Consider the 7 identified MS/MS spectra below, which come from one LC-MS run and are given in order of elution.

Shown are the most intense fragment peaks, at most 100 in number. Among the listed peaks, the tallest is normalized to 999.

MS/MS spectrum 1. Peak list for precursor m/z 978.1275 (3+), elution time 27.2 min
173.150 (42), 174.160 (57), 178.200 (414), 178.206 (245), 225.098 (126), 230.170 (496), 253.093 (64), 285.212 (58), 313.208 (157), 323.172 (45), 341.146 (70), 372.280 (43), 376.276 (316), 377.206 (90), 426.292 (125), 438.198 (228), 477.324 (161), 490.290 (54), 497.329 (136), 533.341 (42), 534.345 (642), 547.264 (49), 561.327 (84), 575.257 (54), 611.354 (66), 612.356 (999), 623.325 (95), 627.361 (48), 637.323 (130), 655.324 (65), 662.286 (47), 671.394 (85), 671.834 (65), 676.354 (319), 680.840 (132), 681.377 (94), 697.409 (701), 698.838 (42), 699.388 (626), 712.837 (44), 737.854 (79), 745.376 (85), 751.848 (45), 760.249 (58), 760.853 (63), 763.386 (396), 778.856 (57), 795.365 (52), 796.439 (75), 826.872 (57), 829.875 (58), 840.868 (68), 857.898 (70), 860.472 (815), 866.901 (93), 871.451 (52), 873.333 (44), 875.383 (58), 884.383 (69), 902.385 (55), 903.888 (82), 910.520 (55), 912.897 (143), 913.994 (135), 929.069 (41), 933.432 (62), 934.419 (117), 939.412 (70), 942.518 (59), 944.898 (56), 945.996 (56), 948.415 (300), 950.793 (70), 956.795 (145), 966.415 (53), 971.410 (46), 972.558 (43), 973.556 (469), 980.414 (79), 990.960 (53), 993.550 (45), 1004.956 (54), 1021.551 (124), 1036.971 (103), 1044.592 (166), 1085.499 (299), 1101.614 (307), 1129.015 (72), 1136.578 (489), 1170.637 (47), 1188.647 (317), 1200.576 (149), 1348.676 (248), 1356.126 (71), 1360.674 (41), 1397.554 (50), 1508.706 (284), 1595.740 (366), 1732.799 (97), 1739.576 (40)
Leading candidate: [TMT6plex]-M[Oxidation]LADSPPQDHSC[Carbamidomethyl]C[Carbamidomethyl]SGALYYGTK[TMT6plex], 99%
Matched intensity: 71%
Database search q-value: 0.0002
What each peak is:
* 376.276 = y_1
* 477.324 = y_2
* 534.345 = y_3
* 697.409 = y_4
* 860.472 = y_5
* 973.556 = y_6
* 1044.592 = y_7
* 1101.614 = y_8
* 1188.647 = y_9
* 1348.676 = y_10
* 1508.706 = y_11
* 1595.740 = y_12
* 1732.799 = y_13
* 866.901 = y_13^2
* 1085.499 = y_17^2
* 1129.015 = y_18^2
* 377.206 = b_1
* 490.290 = b_2
* 561.327 = b_3
* 676.354 = b_4
* 763.386 = b_5
* 1200.576 = b_9
* 712.837 = b_11^2
* 944.898 = b_15^2
* 980.414 = b_16^2
* 1170.637 = y_9-H2O
* 857.898 = y_13-H2O^2
* 426.292 = b_2-CH4SO
* 497.329 = b_3-CH4SO
* 612.356 = b_4-CH4SO
* 699.388 = b_5-CH4SO
* 745.376 = b_5-H2O
* 796.439 = b_6-CH4SO
* 1021.551 = b_8-CH4SO
* 1136.578 = b_9-CH4SO
* 1360.674 = b_11-CH4SO
* 971.410 = b_16-H2O^2
* 956.795 = precursor-CH4SO^3
* 225.098 = internal HS
* 253.093 = internal DH
* 323.172 = internal PPQ
* 341.146 = internal PQD
* 438.198 = internal PPQD
* 575.257 = internal PPQDH
* 662.286 = internal PPQDHS
* 230.170 = whole tag

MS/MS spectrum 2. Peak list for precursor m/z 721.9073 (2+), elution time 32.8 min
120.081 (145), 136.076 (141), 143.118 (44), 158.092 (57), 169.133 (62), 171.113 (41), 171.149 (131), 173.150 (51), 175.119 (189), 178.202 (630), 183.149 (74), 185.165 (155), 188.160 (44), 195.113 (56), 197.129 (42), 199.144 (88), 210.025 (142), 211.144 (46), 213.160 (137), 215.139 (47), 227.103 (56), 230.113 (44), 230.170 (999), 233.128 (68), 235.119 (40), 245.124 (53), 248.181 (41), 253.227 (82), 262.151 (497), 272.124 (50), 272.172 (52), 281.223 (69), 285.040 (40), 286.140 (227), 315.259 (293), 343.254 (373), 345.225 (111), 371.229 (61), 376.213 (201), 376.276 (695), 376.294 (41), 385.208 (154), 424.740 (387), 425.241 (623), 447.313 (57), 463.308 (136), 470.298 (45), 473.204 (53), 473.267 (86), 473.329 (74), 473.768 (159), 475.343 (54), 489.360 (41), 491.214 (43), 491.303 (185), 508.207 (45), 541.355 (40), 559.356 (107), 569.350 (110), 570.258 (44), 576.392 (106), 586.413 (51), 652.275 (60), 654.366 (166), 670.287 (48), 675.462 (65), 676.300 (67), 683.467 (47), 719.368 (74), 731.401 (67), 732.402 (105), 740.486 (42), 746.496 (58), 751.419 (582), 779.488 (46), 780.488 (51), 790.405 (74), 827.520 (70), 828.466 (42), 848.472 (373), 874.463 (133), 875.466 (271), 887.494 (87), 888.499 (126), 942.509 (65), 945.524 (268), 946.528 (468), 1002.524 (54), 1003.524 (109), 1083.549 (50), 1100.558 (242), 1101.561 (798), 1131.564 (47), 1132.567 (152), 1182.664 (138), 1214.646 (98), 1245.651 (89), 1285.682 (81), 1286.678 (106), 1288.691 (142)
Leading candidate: [TMT6plex]-LPEPIVSTDSR, 99%
Matched intensity: 21%
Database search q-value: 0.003
What each peak is:
* 175.119 = y_1
* 262.151 = y_2
* 874.463 = y_8
* 1100.558 = y_10
* 343.254 = b_1
* 569.350 = b_3
* 779.488 = b_5
* 158.092 = y_1-NH3
* 245.124 = y_2-NH3
* 315.259 = a_1
* 541.355 = a_3
* 230.170 = whole tag

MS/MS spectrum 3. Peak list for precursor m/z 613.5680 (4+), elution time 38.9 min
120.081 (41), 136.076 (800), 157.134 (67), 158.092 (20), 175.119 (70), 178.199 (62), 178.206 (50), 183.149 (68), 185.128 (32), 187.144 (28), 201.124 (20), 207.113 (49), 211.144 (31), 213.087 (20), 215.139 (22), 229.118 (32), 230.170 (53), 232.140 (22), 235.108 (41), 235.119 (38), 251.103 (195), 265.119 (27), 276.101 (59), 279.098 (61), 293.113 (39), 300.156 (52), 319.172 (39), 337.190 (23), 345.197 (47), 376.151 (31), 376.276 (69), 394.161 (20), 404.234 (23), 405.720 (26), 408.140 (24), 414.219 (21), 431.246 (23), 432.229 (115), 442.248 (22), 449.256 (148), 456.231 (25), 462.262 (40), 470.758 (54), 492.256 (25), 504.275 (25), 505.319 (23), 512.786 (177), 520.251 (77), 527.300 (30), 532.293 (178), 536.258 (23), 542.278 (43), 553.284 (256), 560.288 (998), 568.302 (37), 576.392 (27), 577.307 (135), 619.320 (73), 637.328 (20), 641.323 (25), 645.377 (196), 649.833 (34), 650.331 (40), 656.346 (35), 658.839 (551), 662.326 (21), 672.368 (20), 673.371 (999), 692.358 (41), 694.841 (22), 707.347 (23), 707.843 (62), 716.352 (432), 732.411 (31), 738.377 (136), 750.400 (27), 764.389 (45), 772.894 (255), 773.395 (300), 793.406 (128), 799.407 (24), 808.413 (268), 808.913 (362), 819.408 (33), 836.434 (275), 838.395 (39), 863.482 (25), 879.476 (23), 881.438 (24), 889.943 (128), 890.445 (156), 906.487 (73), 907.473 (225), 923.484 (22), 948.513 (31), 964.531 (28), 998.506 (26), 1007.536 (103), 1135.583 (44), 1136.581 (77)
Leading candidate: [TMT6plex]-DSQLYALDYETLTRPHSGR, 99%
Matched intensity: 86%
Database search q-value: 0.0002
What each peak is:
* 175.119 = y_1
* 232.140 = y_2
* 319.172 = y_3
* 456.231 = y_4
* 553.284 = y_5
* 405.720 = y_7^2
* 462.262 = y_8^2
* 512.786 = y_9^2
* 577.307 = y_10^2
* 658.839 = y_11^2
* 716.352 = y_12^2
* 772.894 = y_13^2
* 808.413 = y_14^2
* 889.943 = y_15^2
* 345.197 = b_1
* 432.229 = b_2
* 560.288 = b_3
* 673.371 = b_4
* 836.434 = b_5
* 907.473 = b_6
* 1135.583 = b_8
* 998.506 = b_15^2
* 158.092 = y_1-NH3
* 536.258 = y_5-NH3
* 692.358 = y_6-NH3
* 793.406 = y_7-NH3
* 906.487 = y_8-NH3
* 1007.536 = y_9-NH3
* 504.275 = y_9-NH3^2
* 1136.581 = y_10-NH3
* 568.302 = y_10-H2O^2
* 649.833 = y_11-H2O^2
* 650.331 = y_11-NH3^2
* 707.347 = y_12-H2O^2
* 707.843 = y_12-NH3^2
* 799.407 = y_14-H2O^2
* 881.438 = y_15-NH3^2
* 414.219 = b_2-H2O
* 542.278 = b_3-H2O
* 656.346 = b_4-NH3
* 819.408 = b_5-NH3
* 890.445 = b_6-NH3
* 404.234 = a_2
* 532.293 = a_3
* 645.377 = a_4
* 879.476 = a_6
* 157.134 = internal AL-CO
* 185.128 = internal AL
* 187.144 = internal TL-CO
* 201.124 = internal LD-CO
* 207.113 = internal YA-CO
* 215.139 = internal TL
* 229.118 = internal LD
* 235.108 = internal YA
* 235.119 = internal PH
* 251.103 = internal DY-CO
* 265.119 = internal YE-CO
* 279.098 = internal DY
* 293.113 = internal YE
* 300.156 = internal ALD
* 376.151 = internal YET-H2O
* 394.161 = internal YET
* 408.140 = internal DYE
* 136.076 = imm Y
* 230.170 = whole tag
* 773.395 = y_13^2+i
* 808.913 = y_14^2+i

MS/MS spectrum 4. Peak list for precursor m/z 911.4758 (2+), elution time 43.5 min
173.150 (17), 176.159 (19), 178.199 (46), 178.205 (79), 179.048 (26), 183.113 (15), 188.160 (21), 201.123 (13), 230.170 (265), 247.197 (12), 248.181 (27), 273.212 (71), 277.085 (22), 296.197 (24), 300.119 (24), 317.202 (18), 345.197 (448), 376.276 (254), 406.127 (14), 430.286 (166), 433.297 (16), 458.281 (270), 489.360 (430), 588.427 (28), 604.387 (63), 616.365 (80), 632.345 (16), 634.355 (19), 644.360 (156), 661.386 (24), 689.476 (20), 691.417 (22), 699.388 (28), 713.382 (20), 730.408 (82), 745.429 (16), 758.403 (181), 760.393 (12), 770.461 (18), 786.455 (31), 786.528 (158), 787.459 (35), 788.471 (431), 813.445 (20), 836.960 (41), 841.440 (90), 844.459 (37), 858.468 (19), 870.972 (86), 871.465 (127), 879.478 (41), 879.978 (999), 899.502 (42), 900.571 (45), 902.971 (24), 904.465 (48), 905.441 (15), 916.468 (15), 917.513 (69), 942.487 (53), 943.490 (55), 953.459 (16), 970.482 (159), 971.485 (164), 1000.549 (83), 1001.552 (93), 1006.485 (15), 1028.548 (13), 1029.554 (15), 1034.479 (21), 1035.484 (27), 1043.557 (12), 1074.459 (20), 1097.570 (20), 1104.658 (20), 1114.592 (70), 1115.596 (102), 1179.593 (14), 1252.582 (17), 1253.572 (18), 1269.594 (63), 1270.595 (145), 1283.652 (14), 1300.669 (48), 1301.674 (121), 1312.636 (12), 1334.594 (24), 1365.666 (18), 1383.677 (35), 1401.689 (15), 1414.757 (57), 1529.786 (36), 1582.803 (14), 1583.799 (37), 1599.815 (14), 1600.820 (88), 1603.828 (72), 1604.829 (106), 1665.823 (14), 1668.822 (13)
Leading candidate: [TMT6plex]-DIWNM[Oxidation]EPSDLK[TMT6plex], 99%
Matched intensity: 53%
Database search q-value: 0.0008
What each peak is:
* 376.276 = y_1
* 489.360 = y_2
* 604.387 = y_3
* 691.417 = y_4
* 788.471 = y_5
* 917.513 = y_6
* 345.197 = b_1
* 458.281 = b_2
* 644.360 = b_3
* 758.403 = b_4
* 905.441 = b_5
* 1034.479 = b_6
* 770.461 = y_5-H2O
* 899.502 = y_6-H2O
* 1000.549 = y_7-CH4SO
* 1114.592 = y_8-CH4SO
* 1300.669 = y_9-CH4SO
* 841.440 = b_5-CH4SO
* 970.482 = b_6-CH4SO
* 1269.594 = b_9-CH4SO
* 317.202 = a_1
* 430.286 = a_2
* 616.365 = a_3
* 730.408 = a_4
* 1006.485 = a_6
* 879.478 = precursor-CH4SO^2
* 902.971 = precursor-NH3^2
* 300.119 = internal PSD
* 230.170 = whole tag
* 971.485 = b_6-CH4SO+i
* 1001.552 = y_7-CH4SO+i

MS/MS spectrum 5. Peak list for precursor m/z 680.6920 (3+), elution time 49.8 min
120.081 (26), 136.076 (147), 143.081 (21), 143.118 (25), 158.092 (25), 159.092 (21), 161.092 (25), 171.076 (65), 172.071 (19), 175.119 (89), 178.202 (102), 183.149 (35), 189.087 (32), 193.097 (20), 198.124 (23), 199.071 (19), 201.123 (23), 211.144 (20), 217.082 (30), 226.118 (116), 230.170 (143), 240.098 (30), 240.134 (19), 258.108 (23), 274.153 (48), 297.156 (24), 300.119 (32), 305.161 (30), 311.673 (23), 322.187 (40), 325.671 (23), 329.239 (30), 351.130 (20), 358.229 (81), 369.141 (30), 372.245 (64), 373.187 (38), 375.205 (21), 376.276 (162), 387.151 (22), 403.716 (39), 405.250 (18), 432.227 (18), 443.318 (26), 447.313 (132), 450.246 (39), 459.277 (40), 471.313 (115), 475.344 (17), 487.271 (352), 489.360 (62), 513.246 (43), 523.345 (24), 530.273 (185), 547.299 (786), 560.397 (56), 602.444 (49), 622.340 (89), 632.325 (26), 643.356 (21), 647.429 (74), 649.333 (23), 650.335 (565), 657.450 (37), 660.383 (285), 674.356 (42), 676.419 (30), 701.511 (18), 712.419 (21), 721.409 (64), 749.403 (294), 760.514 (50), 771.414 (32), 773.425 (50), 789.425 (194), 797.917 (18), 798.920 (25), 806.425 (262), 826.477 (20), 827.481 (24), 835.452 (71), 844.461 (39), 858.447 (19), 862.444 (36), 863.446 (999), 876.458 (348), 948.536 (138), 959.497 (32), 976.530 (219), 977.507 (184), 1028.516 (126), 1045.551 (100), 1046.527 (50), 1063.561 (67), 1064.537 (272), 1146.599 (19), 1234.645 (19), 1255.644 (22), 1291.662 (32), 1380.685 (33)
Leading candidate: [TMT6plex]-QEYVGGLSTSEIPQFR, 99%
Matched intensity: 78%
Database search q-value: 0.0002
What each peak is:
* 175.119 = y_1
* 322.187 = y_2
* 450.246 = y_3
* 547.299 = y_4
* 274.153 = y_4^2
* 660.383 = y_5
* 789.425 = y_6
* 876.458 = y_7
* 977.507 = y_8
* 1064.537 = y_9
* 1234.645 = y_11
* 1291.662 = y_12
* 358.229 = b_1
* 487.271 = b_2
* 650.335 = b_3
* 749.403 = b_4
* 806.425 = b_5
* 863.446 = b_6
* 976.530 = b_7
* 1063.561 = b_8
* 1380.685 = b_11
* 158.092 = y_1-NH3
* 305.161 = y_2-NH3
* 530.273 = y_4-NH3
* 643.356 = y_5-NH3
* 771.414 = y_6-H2O
* 858.447 = y_7-H2O
* 632.325 = b_3-H2O
* 959.497 = b_7-NH3
* 1045.551 = b_8-H2O
* 1046.527 = b_8-NH3
* 1146.599 = b_9-H2O
* 459.277 = a_2
* 622.340 = a_3
* 721.409 = a_4
* 835.452 = a_6
* 948.536 = a_7
* 161.092 = internal ST-CO
* 171.076 = internal ST-H2O
* 183.149 = internal IP-CO
* 189.087 = internal ST
* 198.124 = internal PQ-CO
* 199.071 = internal SE-H2O
* 201.123 = internal LS
* 211.144 = internal IP
* 217.082 = internal SE
* 226.118 = internal PQ
* 373.187 = internal PQF
* 120.081 = imm F
* 136.076 = imm Y
* 230.170 = whole tag

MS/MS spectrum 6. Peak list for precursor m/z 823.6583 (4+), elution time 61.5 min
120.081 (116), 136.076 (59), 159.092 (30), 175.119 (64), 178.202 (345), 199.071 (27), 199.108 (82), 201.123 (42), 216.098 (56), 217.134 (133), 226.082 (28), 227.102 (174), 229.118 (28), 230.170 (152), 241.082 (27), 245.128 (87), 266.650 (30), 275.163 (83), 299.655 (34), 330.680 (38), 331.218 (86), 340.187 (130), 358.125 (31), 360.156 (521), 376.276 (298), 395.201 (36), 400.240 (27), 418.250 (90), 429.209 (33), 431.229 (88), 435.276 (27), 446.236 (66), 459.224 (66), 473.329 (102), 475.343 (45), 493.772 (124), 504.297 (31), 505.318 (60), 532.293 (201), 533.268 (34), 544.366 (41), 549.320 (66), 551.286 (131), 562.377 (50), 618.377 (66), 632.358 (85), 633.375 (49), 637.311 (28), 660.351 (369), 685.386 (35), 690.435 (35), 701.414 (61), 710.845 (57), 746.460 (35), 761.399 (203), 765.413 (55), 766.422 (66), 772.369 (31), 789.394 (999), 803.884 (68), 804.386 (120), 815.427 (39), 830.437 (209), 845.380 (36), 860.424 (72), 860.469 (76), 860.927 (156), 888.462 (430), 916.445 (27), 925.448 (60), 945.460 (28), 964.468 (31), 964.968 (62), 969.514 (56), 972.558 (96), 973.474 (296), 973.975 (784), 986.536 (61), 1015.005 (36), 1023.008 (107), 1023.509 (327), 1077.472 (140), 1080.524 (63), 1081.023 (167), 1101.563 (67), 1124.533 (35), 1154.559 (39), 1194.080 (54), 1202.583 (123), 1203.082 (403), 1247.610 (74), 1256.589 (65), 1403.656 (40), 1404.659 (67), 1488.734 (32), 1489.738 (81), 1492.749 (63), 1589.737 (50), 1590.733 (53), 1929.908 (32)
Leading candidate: [TMT6plex]-TSNQEVPFDVPELWFGDDRPSLSPSSR, 99%
Matched intensity: 59%
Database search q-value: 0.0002
What each peak is:
* 175.119 = y_1
* 446.236 = y_4
* 533.268 = y_5
* 830.437 = y_8
* 986.536 = y_9
* 493.772 = y_9^2
* 1101.563 = y_10
* 551.286 = y_10^2
* 637.311 = y_12^2
* 710.845 = y_13^2
* 803.884 = y_14^2
* 860.424 = y_15^2
* 973.474 = y_17^2
* 1023.008 = y_18^2
* 1080.524 = y_19^2
* 1202.583 = y_21^2
* 331.218 = b_1
* 418.250 = b_2
* 532.293 = b_3
* 660.351 = b_4
* 789.394 = b_5
* 888.462 = b_6
* 1247.610 = b_9
* 429.209 = y_4-NH3
* 969.514 = y_9-NH3
* 1256.589 = y_12-NH3
* 1403.656 = y_13-NH3
* 1589.737 = y_14-NH3
* 964.468 = y_17-H2O^2
* 964.968 = y_17-NH3^2
* 1194.080 = y_21-NH3^2
* 400.240 = b_2-H2O
* 772.369 = b_5-NH3
* 504.297 = a_3
* 632.358 = a_4
* 761.399 = a_5
* 860.469 = a_6
* 199.108 = internal PE-CO
* 201.123 = internal SL
* 217.134 = internal PF-CO
* 227.102 = internal PE
* 229.118 = internal EV
* 245.128 = internal PF
* 340.187 = internal PEL
* 360.156 = internal PFD
* 459.224 = internal VPFD
* 120.081 = imm F
* 159.092 = imm W
* 230.170 = whole tag
* 804.386 = y_14^2+i
* 1404.659 = y_13-NH3+i
* 1590.733 = y_14-NH3+i

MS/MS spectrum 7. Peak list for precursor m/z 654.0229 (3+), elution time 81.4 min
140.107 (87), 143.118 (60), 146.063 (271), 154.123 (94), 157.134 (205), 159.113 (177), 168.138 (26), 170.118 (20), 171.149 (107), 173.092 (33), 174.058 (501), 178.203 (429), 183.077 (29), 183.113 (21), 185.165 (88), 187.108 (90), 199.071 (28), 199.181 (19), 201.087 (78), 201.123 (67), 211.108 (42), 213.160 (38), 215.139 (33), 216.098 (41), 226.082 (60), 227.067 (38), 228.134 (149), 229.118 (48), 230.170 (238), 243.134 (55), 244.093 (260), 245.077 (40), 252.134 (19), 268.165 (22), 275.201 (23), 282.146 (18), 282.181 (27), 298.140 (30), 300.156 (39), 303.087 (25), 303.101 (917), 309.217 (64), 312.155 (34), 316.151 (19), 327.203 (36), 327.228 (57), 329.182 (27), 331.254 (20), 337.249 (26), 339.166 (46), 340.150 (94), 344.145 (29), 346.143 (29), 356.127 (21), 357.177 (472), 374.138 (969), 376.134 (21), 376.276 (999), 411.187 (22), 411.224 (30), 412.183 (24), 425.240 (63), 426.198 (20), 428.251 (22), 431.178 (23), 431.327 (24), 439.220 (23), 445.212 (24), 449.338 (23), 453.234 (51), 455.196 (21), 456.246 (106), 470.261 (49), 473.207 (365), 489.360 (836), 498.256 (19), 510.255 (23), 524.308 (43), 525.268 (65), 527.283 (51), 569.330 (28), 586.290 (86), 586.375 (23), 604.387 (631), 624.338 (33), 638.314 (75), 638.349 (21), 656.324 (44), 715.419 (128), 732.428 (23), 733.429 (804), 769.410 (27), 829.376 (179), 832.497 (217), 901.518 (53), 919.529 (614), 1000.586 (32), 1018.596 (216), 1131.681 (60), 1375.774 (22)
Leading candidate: [Acetyl]-MEAVLNELVSVEDLK[TMT6plex], 99%
Matched intensity: 82%
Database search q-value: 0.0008
What each peak is:
* 376.276 = y_1
* 489.360 = y_2
* 604.387 = y_3
* 733.429 = y_4
* 832.497 = y_5
* 919.529 = y_6
* 1018.596 = y_7
* 1131.681 = y_8
* 174.058 = b_1
* 303.101 = b_2
* 374.138 = b_3
* 473.207 = b_4
* 586.290 = b_5
* 829.376 = b_7
* 586.375 = y_3-H2O
* 715.419 = y_4-H2O
* 901.518 = y_6-H2O
* 1000.586 = y_7-H2O
* 356.127 = b_3-H2O
* 455.196 = b_4-H2O
* 146.063 = a_1
* 346.143 = a_3
* 445.212 = a_4
* 159.113 = internal VS-CO
* 173.092 = internal EA-CO
* 183.077 = internal EA-H2O
* 185.165 = internal VL-CO
* 187.108 = internal VS
* 201.087 = internal EA
* 201.123 = internal VE-CO
* 211.108 = internal VE-H2O
* 213.160 = internal VL
* 215.139 = internal EL-CO
* 216.098 = internal NE-CO
* 226.082 = internal NE-H2O
* 227.067 = internal ED-H2O
* 228.134 = internal LN
* 229.118 = internal VE
* 243.134 = internal EL
* 244.093 = internal NE
* 245.077 = internal ED
* 282.146 = internal EAV-H2O
* 298.140 = internal SVE-H2O
* 300.156 = internal EAV
* 316.151 = internal SVE
* 327.203 = internal VLN
* 339.166 = internal LNE-H2O
* 344.145 = internal VED
* 357.177 = internal LNE
* 431.178 = internal SVED
* 456.246 = internal VLNE
* 470.261 = internal LNEL
* 230.170 = whole tag

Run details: Taxonomy: Mus musculus. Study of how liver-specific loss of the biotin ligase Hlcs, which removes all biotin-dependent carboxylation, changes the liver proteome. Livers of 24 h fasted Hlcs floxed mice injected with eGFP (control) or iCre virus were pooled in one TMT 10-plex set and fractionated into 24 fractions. Experimental condition: run type: fraction series; material: liver; genotype: Hlcs floxed; time: 24 h fasted; tmt mix: eGFP-injected control and iCre-injected Hlcs liver knockout; fraction: 1. Cleavage enzyme: trypsin. Instrument and fragmentation method: Orbitrap Fusion Lumos, HCD.